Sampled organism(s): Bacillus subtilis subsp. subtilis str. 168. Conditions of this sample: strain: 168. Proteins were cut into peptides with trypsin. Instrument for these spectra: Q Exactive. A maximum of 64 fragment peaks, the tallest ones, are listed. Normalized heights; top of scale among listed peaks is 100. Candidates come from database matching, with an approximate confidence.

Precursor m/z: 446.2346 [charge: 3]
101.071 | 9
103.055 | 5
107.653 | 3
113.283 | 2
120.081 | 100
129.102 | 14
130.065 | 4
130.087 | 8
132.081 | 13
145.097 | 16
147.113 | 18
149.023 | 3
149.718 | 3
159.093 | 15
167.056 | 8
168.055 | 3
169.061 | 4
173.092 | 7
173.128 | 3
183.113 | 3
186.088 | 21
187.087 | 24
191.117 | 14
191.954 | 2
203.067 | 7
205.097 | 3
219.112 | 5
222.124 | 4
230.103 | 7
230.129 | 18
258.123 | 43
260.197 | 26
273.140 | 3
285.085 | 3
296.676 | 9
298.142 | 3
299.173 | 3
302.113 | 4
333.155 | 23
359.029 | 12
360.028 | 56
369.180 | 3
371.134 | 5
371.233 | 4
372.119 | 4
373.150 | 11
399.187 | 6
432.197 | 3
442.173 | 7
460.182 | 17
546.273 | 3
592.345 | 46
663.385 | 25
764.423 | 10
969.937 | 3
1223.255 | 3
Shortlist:
* AWDSITAFGQLK, 0.99
Mass error: -0.2 ppm; Explained intensity: 71%; Species: Bacillus subtilis; Measured neutral mass: 1335.682 Da; Order taken from the database: A1-W2, F8-Q10
Fragment annotation:
147.113,y1
260.197,y2
592.345,y5
296.676,y5 2+
663.385,y6
764.423,y7
258.123,b2
373.150,b3
460.182,b4
129.102,y1-H2O
130.087,y1-NH3
371.233,y3-NH3
442.173,b4-H2O
230.129,a2
145.097,int TA-CO
173.092,int TA
186.088,int GQ
191.117,int AF-CO
203.067,int DS
205.097,int FG
219.112,int AF
299.173,int GQL
302.113,int WD
333.155,int FGQ
101.071,imm. Q
120.081,imm. F
159.093,imm. W